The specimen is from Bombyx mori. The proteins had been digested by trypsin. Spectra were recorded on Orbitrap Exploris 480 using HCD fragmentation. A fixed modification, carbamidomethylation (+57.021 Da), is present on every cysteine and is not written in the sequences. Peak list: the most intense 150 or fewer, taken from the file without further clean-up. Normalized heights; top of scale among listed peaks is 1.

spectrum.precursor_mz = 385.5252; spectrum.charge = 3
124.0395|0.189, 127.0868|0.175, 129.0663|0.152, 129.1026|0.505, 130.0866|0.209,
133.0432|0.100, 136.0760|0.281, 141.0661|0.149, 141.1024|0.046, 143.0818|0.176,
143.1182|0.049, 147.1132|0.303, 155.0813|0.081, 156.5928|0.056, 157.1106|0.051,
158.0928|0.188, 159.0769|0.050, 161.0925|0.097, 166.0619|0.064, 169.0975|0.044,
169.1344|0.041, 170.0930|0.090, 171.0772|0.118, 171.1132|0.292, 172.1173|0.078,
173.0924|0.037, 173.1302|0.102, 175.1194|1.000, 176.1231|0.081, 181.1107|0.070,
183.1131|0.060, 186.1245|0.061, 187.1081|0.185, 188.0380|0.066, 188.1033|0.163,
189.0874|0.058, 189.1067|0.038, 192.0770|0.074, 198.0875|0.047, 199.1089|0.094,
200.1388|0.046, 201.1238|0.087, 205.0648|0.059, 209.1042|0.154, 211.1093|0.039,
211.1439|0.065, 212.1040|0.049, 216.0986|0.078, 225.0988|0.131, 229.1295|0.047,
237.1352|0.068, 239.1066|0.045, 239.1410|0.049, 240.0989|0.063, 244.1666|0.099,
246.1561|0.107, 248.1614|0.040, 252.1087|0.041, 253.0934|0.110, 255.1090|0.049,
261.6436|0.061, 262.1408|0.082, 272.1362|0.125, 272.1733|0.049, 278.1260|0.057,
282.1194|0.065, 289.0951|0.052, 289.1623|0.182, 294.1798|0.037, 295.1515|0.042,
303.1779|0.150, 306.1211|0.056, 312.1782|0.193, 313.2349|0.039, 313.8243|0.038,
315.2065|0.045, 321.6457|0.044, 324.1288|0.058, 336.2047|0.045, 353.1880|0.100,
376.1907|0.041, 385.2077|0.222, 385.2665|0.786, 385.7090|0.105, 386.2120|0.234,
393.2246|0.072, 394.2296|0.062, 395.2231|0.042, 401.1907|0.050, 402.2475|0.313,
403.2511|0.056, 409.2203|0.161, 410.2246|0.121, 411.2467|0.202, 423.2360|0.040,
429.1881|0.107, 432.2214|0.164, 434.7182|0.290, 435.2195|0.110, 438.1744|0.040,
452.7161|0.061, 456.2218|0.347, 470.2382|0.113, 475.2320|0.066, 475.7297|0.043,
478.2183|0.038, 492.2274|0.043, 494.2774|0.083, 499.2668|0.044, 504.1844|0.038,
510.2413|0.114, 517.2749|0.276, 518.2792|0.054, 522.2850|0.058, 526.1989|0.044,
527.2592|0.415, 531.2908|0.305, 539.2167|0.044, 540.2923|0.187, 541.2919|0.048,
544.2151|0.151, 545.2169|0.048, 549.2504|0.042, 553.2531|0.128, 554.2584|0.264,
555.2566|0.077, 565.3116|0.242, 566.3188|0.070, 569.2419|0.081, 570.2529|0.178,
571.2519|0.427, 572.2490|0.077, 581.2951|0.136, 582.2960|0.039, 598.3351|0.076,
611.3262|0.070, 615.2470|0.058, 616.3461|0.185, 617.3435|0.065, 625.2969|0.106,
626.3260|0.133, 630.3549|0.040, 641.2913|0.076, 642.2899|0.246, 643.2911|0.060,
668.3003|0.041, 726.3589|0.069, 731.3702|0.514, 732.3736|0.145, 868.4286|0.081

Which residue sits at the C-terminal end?
R = arginine.

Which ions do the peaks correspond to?
175.1194 y1+ +R | 289.1623 y2+ +N | 402.2475 y3+ +L | 517.2749 y4+ +D | 616.3461 y5+ +V | 731.3702 y6+ +D | 868.4286 y7+ +H | 434.7182 y7++ | 470.2382 y8++ +A | 527.2592 y9++ +N | 216.0986 b2+ +TN | 157.1106 y1-H2O+ | 158.0928 y1-NH3+ | 272.1362 y2-NH3+ | 499.2668 y4-H2O+ | 598.3351 y5-H2O+ | 198.0875 b2-H2O+ | 188.1033 a2+ | 324.1288 internal AHD | 438.1744 internal NAHD | 176.1231 y1+ isotope | 189.1067 a2+ isotope | 403.2511 y3+ isotope | 435.2195 y7++ isotope | 518.2792 y4+ isotope | 617.3435 y5+ isotope | 732.3736 y6+ isotope

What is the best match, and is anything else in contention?
TNAHDVDLNR (99%)